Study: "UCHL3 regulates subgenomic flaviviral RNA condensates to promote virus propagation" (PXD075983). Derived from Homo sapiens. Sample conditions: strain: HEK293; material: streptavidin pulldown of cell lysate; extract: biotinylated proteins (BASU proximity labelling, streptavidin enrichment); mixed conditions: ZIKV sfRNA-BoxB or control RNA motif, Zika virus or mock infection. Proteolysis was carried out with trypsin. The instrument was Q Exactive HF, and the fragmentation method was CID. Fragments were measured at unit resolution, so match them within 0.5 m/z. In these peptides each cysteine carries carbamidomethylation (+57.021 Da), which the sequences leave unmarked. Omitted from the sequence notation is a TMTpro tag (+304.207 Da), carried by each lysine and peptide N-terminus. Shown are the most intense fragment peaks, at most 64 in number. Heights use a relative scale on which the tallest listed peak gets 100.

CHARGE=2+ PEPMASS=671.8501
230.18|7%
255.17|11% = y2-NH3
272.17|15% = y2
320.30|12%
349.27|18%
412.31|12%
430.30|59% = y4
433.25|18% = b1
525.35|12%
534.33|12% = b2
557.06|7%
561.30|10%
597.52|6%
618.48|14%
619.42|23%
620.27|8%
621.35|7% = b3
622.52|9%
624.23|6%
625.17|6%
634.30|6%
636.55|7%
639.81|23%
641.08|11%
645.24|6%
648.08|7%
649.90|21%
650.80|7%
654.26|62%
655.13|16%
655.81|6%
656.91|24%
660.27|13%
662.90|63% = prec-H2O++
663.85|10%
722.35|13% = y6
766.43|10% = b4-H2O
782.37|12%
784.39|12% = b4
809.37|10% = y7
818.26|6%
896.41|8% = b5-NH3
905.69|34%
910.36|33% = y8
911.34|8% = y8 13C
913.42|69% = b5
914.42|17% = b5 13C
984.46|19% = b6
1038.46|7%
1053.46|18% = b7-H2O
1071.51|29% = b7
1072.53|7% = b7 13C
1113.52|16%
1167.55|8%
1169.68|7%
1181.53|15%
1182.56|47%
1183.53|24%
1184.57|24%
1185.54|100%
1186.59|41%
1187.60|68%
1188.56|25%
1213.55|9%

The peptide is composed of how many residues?
Peptide length = 9 residues.

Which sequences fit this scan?
QTSYEASPR
Estimated confidence: firm

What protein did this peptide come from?
E3 ubiquitin-protein ligase RNF169 (RNF169, Q8NCN4), residues 421 to 429.

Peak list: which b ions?
b1, b2, b3, b4, b5, b6 and b7.

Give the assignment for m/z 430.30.
Peak at m/z 430.30, assigned y4: the last 4 residues (ASPR), charge 1+.

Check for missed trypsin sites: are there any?
Count: 0.